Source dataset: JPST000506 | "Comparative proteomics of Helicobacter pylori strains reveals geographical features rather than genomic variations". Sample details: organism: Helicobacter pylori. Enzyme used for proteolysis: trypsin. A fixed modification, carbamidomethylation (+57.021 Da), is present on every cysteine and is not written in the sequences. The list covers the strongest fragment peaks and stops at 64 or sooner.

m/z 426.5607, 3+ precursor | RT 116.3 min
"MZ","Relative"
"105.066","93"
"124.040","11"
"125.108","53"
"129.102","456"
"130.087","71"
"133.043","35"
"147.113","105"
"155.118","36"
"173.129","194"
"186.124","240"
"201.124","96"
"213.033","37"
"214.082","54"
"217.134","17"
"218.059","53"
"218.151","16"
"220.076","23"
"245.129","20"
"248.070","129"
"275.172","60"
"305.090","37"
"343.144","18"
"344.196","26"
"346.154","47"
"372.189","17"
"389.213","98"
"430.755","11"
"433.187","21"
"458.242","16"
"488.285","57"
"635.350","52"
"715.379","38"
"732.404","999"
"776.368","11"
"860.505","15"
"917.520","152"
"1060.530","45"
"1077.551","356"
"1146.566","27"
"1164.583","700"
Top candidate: LSCGKPFVNGAK
Posterior probability: 99%
Modified residues: only the fixed ones
Bonds covered: 11 of 11
Protein: Large ribosomal subunit protein bL21 (rplU, P56046)
Protein positions: 48-59
Protein's organism: Helicobacter pylori
Stretches of unproven order: none
What each peak is:
147.113 y1
218.151 y2
275.172 y3
389.213 y4
488.285 y5
635.350 y6
732.404 y7
860.505 y8
430.755 y8^2
917.520 y9
1077.551 y10
1164.583 y11
201.124 b2
1060.530 b10
129.102 y1-H2O
130.087 y1-NH3
372.189 y4-NH3
715.379 y7-NH3
1146.566 y11-H2O
343.144 b3-H2O
173.129 a2
186.124 int GK
217.134 int PF-CO
218.059 int CG
220.076 int SC-CO
245.129 int PF
248.070 int SC
305.090 int SCG
344.196 int PFV
346.154 int CGK
433.187 int SCGK
458.242 int PFVN
133.043 imm. C(cam)